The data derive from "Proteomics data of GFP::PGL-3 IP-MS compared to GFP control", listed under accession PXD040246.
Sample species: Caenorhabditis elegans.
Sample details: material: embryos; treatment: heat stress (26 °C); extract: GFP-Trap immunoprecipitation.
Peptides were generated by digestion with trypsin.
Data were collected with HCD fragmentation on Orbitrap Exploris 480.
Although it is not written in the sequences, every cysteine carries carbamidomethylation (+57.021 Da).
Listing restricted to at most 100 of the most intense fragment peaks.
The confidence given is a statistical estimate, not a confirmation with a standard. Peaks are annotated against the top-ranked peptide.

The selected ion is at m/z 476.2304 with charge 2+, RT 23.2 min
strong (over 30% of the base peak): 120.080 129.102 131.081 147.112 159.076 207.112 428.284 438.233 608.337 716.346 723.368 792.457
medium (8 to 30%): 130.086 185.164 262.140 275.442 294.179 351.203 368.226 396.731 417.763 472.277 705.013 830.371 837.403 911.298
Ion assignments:
147.112: y1 +K
294.179: y2 +F
351.203: y3 +G
438.233: y4 +S
608.337: y6 +GL
723.368: y7 +D
837.403: y8 +N
129.102: y1-H2O
130.086: y1-NH3
120.080: Imm-F
What it could be: {"NNDGLSGFK": 0.99}
Monoisotopic mass: 950.4458 Da
Precursor error: +0.5 ppm
Cleavages seen: 7 of 8
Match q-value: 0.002